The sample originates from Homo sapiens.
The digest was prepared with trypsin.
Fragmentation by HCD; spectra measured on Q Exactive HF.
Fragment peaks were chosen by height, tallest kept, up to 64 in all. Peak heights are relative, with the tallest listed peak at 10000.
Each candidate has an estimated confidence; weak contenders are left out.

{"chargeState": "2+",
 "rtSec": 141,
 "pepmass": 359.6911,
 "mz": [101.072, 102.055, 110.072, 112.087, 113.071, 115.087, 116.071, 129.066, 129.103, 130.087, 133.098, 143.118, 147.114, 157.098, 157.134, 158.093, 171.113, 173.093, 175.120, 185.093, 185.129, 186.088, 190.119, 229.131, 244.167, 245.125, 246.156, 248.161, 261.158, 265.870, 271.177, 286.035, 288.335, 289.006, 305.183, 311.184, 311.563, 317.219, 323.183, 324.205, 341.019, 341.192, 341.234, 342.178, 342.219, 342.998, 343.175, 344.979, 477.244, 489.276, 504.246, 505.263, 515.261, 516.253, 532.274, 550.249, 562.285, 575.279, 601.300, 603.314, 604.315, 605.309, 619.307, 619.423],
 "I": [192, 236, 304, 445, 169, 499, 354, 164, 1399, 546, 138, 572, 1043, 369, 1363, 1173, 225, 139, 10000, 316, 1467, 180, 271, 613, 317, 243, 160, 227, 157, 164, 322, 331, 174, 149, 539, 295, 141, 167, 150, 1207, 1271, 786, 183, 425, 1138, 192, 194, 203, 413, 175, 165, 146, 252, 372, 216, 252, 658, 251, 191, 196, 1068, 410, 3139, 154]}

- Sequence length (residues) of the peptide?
  Residue count: 8.

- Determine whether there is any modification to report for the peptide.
  No, there is none to report.

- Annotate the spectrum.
  147.114: y_1 +K
248.161: y_2 +T
305.183: y_3 +G
505.263: y_5 +AE
562.285: y_6 +G
619.307: y_7 +G
157.098: b_2 +VG
130.087: y_1-NH3
601.300: y_7-H2O
129.103: a_2
186.088: int(GGA)
102.055: immonium E

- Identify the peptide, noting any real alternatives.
  VGGAEGTK
Probability correct: 99%
Lower-ranked matches: none

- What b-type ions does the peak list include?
  b2.

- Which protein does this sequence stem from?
  Endophilin-A2 (SH3GL1, Q99961), residues 21 to 28; the same sequence is also encoded elsewhere (other genes: 1).

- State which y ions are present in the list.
  y1, y2, y3, y5, y6 and y7.